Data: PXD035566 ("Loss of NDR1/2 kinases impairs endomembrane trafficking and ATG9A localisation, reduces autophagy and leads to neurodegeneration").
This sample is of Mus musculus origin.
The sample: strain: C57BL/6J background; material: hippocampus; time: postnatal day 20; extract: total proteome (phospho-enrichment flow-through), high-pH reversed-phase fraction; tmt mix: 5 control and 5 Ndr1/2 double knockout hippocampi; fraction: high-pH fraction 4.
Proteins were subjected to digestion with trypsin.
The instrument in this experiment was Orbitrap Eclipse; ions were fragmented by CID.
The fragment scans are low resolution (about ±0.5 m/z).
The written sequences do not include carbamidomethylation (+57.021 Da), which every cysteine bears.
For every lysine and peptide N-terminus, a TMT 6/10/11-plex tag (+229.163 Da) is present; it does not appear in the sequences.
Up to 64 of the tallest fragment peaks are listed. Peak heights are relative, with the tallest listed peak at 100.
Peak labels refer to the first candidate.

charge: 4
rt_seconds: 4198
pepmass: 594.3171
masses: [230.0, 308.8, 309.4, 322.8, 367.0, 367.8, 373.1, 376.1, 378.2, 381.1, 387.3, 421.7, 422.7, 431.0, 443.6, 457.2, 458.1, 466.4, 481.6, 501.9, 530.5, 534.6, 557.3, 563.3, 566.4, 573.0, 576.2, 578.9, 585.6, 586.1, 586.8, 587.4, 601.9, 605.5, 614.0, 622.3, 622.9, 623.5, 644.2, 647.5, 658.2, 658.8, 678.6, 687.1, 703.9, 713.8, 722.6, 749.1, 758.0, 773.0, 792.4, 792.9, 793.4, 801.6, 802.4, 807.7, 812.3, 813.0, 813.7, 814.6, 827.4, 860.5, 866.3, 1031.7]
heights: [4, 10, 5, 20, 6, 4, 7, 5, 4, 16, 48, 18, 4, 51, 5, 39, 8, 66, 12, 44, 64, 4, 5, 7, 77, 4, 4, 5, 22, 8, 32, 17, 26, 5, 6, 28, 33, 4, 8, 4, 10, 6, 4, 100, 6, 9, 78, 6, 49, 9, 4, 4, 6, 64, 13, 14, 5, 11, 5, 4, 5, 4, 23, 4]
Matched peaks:
605.5 → y3
530.5 → y7++
586.8 → y8++
622.9 → y9++
687.1 → y10++
801.6 → y13++
866.3 → y14++
644.2 → b3
322.8 → b3++
387.3 → b4++
501.9 → b7++
566.4 → b8++
601.9 → b9++
658.2 → b10++
807.7 → b13++
431.0 → b5++ or y5++
466.4 → b6++ or y6++
722.6 → y11++ or b11++
758.0 → y12++ or b12++
Candidate sequences:
1) HNYESAAEAIQAVRDNK (0.99)
Monoisotopic mass: 2373.2443 Da
Share of listed intensity explained: 69%
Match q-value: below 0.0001
Order not shown by the fragments: H1-Y3, S5-A7, Q11-V13, D15-K17